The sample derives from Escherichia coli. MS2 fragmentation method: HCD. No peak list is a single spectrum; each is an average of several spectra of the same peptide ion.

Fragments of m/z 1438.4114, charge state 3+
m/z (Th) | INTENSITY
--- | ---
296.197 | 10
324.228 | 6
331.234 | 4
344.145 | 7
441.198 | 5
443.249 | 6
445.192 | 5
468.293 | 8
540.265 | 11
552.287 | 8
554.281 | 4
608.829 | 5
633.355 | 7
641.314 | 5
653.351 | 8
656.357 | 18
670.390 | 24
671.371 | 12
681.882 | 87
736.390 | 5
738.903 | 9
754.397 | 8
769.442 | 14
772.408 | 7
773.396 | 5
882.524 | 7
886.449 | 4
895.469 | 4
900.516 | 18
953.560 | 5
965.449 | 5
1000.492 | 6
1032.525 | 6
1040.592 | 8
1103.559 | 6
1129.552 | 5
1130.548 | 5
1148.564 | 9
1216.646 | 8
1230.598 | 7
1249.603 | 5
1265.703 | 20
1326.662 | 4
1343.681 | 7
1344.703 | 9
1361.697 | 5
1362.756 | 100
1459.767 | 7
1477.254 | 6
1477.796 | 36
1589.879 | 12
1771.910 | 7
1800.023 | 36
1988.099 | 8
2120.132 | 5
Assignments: 331.234 y3 +AIK, 468.293 y4 +H, 656.357 y6 +GM, 769.442 y7 +L, 882.524 y8 +I, 953.560 y9 +A, 1040.592 y10 +S, 1265.703 y12 +PQ, 633.355 y12++, 1362.756 y13 +P, 681.882 y13++, 738.903 y14++ +N, 1589.879 y15 +I, 1800.023 y17 +PI, 900.516 y17++, 1988.099 y19 +ST, 443.249 b4, 772.408 b7 +DLT, 886.449 b9 +GG, 1000.492 b10 +N, 1361.697 b13 +FTI, 1459.767 y14-NH3, 296.197 b3-H2O, 540.265 b5-H2O, 653.351 b6-H2O, 754.397 b7-H2O, 1129.552 b11-H2O, 1230.598 b12-H2O, 1343.681 b13-H2O, 324.228 internal-PII, 344.145 internal-VED, 445.192 internal-TVED, 1130.548 b11-H2O iso1, 1344.703 b13-H2O iso1
Candidates, best first:
1) LTVEDLTGGNFTITN(+0.98)GGVFGSLMSTPIINPPQSAILGMHAIK [probable]
Share of listed intensity explained: 74%
Cleavages seen: 18 of 41
Source protein: Dihydrolipoyllysine-residue succinyltransferase component of 2-oxoglutarate dehydrogenase complex (sucB, P0AFG6)
Location: 311-352
Organism: Escherichia coli